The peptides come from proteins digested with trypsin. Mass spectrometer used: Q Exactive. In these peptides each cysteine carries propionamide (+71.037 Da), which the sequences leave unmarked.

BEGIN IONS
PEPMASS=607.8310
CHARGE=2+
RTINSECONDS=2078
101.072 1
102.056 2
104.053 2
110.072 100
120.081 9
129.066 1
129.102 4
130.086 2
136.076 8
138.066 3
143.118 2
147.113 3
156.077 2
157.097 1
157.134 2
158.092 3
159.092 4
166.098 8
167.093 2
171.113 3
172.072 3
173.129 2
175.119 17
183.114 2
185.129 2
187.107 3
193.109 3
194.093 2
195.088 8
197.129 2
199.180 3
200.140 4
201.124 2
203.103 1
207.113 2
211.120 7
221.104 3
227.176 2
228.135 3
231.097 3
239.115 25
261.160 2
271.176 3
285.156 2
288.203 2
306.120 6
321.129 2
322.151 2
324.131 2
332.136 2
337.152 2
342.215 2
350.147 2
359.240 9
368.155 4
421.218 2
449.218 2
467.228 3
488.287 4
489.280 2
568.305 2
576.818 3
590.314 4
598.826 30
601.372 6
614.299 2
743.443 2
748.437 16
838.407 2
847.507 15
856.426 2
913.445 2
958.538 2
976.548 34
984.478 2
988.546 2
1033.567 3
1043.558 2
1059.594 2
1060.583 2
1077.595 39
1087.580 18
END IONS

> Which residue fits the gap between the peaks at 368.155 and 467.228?
Gap 99.073: valine (V), residue mass 99.068.

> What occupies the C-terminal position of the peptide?
R (arginine).

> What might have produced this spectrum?
HTEVFLEALR
Confidence: 99%
Other possibilities: none

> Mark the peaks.
mz,ion
175.119,y1+
288.203,y2+
359.240,y3+
488.287,y4+
601.372,y5+
748.437,y6+
847.507,y7+
976.548,y8+
1077.595,y9+
239.115,b2+
368.155,b3+
467.228,b4+
614.299,b5+
856.426,b7+
158.092,y1-NH3+
271.176,y2-NH3+
342.215,y3-NH3+
958.538,y8-H2O+
1059.594,y9-H2O+
1060.583,y9-NH3+
221.104,b2-H2O+
350.147,b3-H2O+
449.218,b4-H2O+
838.407,b7-H2O+
211.120,a2+
598.826,p-H2O++
157.134,internal AL-CO
185.129,internal AL
203.103,internal TE-CO
231.097,internal TE
261.160,internal FL
102.056,imm E
110.072,imm H
120.081,imm F

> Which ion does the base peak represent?
m/z 110.072, ion imm H, the immonium ion of histidine.

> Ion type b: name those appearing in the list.
b2, b3, b4, b5 and b7.

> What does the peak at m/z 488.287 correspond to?
m/z 488.287 is y4+: the last 4 residues (EALR), charge 1+.